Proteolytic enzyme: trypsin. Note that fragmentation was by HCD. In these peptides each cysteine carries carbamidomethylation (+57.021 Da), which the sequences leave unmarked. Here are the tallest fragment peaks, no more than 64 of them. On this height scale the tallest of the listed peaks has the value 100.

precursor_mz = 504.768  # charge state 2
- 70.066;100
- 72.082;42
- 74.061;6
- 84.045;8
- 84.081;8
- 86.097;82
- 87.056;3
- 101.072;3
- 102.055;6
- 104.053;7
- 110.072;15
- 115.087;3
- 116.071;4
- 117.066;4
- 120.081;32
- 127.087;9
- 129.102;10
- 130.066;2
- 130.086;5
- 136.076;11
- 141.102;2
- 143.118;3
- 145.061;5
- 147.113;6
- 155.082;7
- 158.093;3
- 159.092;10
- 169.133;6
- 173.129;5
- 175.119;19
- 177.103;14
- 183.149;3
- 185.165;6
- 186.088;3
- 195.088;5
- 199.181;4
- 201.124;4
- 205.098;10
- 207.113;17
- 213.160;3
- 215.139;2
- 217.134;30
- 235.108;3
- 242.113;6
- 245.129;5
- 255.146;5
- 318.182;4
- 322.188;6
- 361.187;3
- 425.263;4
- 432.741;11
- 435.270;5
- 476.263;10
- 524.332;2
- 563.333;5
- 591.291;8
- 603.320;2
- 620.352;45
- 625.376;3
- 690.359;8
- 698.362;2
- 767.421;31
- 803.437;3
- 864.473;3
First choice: SGPFGQLFR - 0.65; alternatively SGPFGQIFR - 0.30
The I/L forms fit the peaks equally well.
Measured neutral mass: 1007.521 Da
Fragment assignments under the best match: {"70.066": "imm P", "86.097": "imm L/I", "620.352": "y5", "120.081": "imm F", "767.421": "y6", "217.134": "internal PF-CO", "175.119": "y1", "177.103": "internal FG-CO", "432.741": "y7++", "205.098": "internal FG", "127.087": "internal GP-CO", "84.045": "imm Q-NH3", "690.359": "internal PFGQLF", "155.082": "internal GP", "322.188": "y2", "242.113": "b3", "435.270": "y3", "245.129": "internal PF", "563.333": "y4", "145.061": "b2", "117.066": "a2", "101.072": "imm Q", "186.088": "internal GQ", "864.473": "y7", "158.093": "y1-NH3", "603.320": "y5-NH3"}